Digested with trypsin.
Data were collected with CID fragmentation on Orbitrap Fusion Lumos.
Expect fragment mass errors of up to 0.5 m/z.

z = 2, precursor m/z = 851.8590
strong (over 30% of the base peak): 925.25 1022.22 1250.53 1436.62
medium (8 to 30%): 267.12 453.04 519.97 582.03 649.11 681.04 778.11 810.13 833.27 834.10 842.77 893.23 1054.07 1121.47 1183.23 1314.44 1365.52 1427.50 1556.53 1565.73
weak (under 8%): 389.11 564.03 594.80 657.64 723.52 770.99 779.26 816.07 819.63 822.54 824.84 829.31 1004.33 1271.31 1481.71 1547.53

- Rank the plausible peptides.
  HEADEVEDEEMLEK
Confidence: near certain
Also possible: nothing close

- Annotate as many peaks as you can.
  389.11 [y3], 519.97 [y4], 649.11 [y5], 778.11 [y6], 893.23 [y7], 1022.22 [y8], 1121.47 [y9], 1250.53 [y10], 1365.52 [y11], 1436.62 [y12], 1565.73 [y13], 267.12 [b2], 453.04 [b4], 582.03 [b5], 681.04 [b6], 810.13 [b7], 925.25 [b8], 1054.07 [b9], 1183.23 [b10], 1314.44 [b11], 657.64 [b11(2+)], 1427.50 [b12], 1556.53 [b13], 1004.33 [y8-H2O], 1547.53 [y13-H2O], 564.03 [b5-H2O], 842.77 [precursor-H2O(2+)], 779.26 [y6 iso1]

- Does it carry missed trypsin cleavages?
  None were missed.

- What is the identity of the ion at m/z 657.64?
  m/z 657.64: b11(2+), the first 11 residues (HEADEVEDEEM), charge 2+.

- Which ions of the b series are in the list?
  b2, b4, b5, b6, b7, b8, b9, b10, b11, b12 and b13.

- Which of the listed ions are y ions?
  y3, y4, y5, y6, y7, y8, y9, y10, y11, y12 and y13.